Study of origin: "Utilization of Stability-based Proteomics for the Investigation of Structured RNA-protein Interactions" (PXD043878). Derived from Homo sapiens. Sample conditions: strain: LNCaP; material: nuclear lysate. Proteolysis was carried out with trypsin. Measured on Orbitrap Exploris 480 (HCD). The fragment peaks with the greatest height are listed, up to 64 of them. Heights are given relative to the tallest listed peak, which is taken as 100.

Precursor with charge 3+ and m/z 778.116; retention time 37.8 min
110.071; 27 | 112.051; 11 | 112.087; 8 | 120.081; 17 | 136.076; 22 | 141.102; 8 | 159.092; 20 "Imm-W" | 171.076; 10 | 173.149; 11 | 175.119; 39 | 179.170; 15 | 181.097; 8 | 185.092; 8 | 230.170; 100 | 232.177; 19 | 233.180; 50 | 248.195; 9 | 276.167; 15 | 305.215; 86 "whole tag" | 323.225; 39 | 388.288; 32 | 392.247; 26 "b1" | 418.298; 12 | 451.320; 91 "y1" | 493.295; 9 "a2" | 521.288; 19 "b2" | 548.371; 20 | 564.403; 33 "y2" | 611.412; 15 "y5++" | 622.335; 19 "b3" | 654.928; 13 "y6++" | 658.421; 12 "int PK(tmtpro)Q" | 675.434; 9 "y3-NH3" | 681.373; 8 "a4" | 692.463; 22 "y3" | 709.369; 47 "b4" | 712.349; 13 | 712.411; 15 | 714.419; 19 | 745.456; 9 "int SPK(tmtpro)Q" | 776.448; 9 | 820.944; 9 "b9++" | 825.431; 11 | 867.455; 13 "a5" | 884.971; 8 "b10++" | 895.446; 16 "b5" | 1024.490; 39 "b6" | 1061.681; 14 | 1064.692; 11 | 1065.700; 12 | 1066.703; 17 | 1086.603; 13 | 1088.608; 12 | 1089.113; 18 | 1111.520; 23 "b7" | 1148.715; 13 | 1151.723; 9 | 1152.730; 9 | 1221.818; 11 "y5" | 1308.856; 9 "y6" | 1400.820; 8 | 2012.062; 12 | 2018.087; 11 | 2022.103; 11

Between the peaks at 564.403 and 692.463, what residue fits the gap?
The distance between the peaks is 128.060, which fits the residue mass of glutamine (Q), 128.059.

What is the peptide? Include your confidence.
(tmtpro)-SETSWESPK(tmtpro)QIK(tmtpro)
Conf.: near certain

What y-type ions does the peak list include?
y1, y2, y3, y5 and y6.